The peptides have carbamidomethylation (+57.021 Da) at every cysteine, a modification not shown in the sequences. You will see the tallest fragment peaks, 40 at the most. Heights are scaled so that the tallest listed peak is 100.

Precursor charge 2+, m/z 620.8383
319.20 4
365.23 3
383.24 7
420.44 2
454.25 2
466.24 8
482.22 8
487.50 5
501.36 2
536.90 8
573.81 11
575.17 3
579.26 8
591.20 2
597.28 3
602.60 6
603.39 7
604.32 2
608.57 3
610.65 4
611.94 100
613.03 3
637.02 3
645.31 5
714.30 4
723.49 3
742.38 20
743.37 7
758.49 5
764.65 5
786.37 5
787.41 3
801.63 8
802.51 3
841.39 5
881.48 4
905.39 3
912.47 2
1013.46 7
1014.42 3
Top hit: QVTAVYLFGSR
Confidence: high
PTMs: none
Calculated monoisotopic mass: 1239.6612 Da
Error: +0.7 ppm
Matched intensity: 63%
Taxon: Magallana gigas
Order taken from the database: Q1-V2, G9-R11
Identified fragments:
* 319.20 = y3
* 466.24 = y4
* 579.26 = y5
* 742.38 = y6
* 841.39 = y7
* 912.47 = y8
* 1013.46 = y9
* 383.24 = b4-NH3
* 482.22 = b5-NH3
* 645.31 = b6-NH3
* 905.39 = b8-NH3
* 611.94 = parent-H2O^2+
* 743.37 = y6 iso1
* 1014.42 = y9 iso1

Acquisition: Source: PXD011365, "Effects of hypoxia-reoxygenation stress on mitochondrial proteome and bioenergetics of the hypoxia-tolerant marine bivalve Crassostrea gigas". Taxon: Magallana gigas. The sample: material: gill mitochondria; extract: phosphoprotein-enriched mitochondrial proteins. Protease for the digest: trypsin. Fragment masses are of low resolution, good to about 0.5 m/z.